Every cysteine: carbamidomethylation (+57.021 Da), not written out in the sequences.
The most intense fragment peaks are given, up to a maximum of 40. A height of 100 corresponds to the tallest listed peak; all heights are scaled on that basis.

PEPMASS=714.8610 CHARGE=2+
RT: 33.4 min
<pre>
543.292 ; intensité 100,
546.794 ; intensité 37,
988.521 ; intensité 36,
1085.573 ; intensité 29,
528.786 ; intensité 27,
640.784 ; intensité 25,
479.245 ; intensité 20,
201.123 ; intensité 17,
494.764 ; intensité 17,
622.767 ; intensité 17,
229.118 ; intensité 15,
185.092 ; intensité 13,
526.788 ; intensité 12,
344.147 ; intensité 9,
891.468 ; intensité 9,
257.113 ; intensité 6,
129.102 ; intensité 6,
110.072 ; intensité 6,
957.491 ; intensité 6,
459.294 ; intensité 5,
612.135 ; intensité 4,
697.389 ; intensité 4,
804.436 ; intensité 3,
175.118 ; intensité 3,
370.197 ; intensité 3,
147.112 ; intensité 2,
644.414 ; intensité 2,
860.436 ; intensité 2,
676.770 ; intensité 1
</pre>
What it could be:
* VEDPPSCEVIRK (prob. 0.99)
Theoretical neutral mass: 1427.7079 Da
Intensity explained: 59%
Precursor neutral mass: 1427.707 Da
Interpreted peaks: 147.112 y1, 804.436 y6, 891.468 y7, 988.521 y8, 494.764 y8++, 1085.573 y9, 543.292 y9++, 229.118 b2, 344.147 b3, 129.102 y1-H2O, 201.123 a2, 185.092 int. PS

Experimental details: The biological source of the sample is Arabidopsis thaliana. The sample: strain: Col-0; material: roots; treatment: naphthyl acetic acid; dose: 5 µM; time: 3 days after treatment (17 days growth); medium: 0.3x Murashige and Skoog, 1% sucrose, liquid; extract: anti-GFP co-immunoprecipitation of crosslinked microsomes. Proteolytic enzyme: trypsin. Spectra from Q Exactive.